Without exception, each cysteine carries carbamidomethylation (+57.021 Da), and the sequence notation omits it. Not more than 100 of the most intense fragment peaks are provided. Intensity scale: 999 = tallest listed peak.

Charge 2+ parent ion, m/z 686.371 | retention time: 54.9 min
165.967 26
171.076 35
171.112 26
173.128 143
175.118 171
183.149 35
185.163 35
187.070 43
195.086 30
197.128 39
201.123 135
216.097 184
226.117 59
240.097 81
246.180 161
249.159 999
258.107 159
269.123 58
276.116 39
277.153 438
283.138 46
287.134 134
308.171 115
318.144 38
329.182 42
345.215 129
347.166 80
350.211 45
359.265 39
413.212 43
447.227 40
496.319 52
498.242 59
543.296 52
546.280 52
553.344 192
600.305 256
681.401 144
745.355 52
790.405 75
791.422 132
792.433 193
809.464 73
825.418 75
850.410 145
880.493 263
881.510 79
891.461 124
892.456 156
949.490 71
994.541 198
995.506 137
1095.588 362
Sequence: YLTNAQQGHLVK, probability 99%
Modified residues: none
Chemical formula: C61H98N18O18
Calculated monoisotopic mass: 1370.7306 Da
Bonds covered: 9 of 11
Residues the ladder does not order: Y1-L2, V11-K12
Assignments:
ion	m/z
GH internal	195.09
TN internal	216.10
y2+	246.18
a2+	249.16
TNA-H2O internal	269.12
b2+	277.15
TNA internal	287.13
GHL internal	308.17
LTN internal	329.18
y3+	359.27
y4+	496.32
b9-H2O++	498.24
y5+	553.34
y6+	681.40
y7-NH3+	792.43
y7+	809.46
y8+	880.49
y9+	994.54
y10+	1095.59

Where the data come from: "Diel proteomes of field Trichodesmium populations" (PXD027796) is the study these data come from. Digestion of the proteins employed trypsin. Mass spectrometer: Q Exactive HF.